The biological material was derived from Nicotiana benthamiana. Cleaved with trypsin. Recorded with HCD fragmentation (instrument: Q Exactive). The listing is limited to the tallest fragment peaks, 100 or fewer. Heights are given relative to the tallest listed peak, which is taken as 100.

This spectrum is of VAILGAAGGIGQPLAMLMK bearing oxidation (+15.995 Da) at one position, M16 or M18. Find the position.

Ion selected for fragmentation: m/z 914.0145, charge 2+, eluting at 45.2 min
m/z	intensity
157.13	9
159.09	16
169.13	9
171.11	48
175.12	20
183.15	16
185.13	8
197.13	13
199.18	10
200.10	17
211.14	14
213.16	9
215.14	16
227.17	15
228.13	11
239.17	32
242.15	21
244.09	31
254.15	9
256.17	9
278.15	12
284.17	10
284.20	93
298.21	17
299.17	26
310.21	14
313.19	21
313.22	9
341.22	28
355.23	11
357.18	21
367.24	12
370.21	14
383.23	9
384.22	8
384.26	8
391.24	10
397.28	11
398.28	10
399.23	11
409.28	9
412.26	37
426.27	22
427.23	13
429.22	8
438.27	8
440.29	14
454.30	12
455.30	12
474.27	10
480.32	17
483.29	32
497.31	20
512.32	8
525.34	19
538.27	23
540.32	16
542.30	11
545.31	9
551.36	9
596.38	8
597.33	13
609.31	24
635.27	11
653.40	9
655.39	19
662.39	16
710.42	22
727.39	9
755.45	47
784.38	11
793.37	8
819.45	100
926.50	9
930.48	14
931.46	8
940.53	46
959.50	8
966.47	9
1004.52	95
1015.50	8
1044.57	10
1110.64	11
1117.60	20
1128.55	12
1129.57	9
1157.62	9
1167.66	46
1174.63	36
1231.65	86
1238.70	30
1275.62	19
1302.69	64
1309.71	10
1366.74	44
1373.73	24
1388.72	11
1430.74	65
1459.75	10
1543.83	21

The site of modification is M16; the peptide is VAILGAAGGIGQPLAM[+15.9949]LMK. The signal assigned to y2 at 278.15 and y3 at 391.24 is compatible with M16 and not with M18.

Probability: 0.99
Fragment annotation: 157.13 = int. AI-CO; 171.11 = b2; 183.15 = int. PL-CO; 185.13 = int. AI; 199.18 = int. IL-CO; 200.10 = int. GAA; 211.14 = int. PL; 227.17 = int. IL; 228.13 = int. GGI; 242.15 = int. LGA; 278.15 = y2; 284.20 = b3; 298.21 = int. AIL; 299.17 = int. IGQ; 313.19 = int. LGAA; 355.23 = int. AILG; 391.24 = y3; 397.28 = b4; 429.22 = int. PLAM[+15.9949]; 454.30 = b5; 474.27 = y4-CH4SO; 525.34 = b6; 538.27 = y4; 542.30 = int. PLAM[+15.9949]L; 545.31 = y5-CH4SO; 596.38 = b7; 609.31 = y5; 653.40 = b8; 710.42 = b9; 755.45 = y7-CH4SO; 819.45 = y7; 930.48 = y8-NH3; 940.53 = y9-CH4SO; 1004.52 = y9; 1110.64 = y11-CH4SO; 1117.60 = y10; 1167.66 = y12-CH4SO; 1174.63 = y11; 1231.65 = y12; 1302.69 = y13; 1366.74 = y15-CH4SO; 1373.73 = y14; 1430.74 = y15; 1543.83 = y16